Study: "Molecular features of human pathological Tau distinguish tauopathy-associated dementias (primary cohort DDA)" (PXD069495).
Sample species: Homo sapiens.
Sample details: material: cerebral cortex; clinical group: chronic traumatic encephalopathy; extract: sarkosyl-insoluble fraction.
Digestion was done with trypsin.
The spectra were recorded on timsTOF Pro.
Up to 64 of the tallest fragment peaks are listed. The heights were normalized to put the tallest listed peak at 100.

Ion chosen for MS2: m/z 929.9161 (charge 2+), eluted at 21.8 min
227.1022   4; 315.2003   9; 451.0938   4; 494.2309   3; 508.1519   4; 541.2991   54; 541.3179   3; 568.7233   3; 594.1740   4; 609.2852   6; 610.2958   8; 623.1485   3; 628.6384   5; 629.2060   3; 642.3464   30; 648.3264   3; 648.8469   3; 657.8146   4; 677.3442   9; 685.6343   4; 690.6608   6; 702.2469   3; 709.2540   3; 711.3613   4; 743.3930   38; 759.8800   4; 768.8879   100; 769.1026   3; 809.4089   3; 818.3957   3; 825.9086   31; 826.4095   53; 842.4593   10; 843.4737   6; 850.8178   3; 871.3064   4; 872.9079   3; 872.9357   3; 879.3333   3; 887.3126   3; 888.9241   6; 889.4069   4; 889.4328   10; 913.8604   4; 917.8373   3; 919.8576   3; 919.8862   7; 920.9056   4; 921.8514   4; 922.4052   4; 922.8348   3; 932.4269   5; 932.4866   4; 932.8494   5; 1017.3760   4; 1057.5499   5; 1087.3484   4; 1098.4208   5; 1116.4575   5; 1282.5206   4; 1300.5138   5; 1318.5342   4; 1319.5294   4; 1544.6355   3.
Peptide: GC[Trioxidation]NPSGHTQSVTTPEPAK - fairly confident, 90%
Modified residues: trioxidation on C2
Calculated mass: 1857.8163 Da
Precursor mass error: +0.7 ppm
Organism: Homo sapiens
Observed mass: 1857.818 Da
Assigned peaks:
internal PE	227.1022
y3	315.2003
y5	541.2991
y6	642.3464
y12++	648.3264
y14-H2O++	711.3613
y7	743.3930
y15-H2O++	759.8800
y15++	768.8879
y16++	825.9086
y16++ iso1	826.4095
y8	842.4593
p-H2O++	920.9056
b10	1017.3760
y10	1057.5499
b11-H2O	1098.4208
b11	1116.4575
b13-H2O	1300.5138
b13	1318.5342
b13 iso1	1319.5294
b15	1544.6355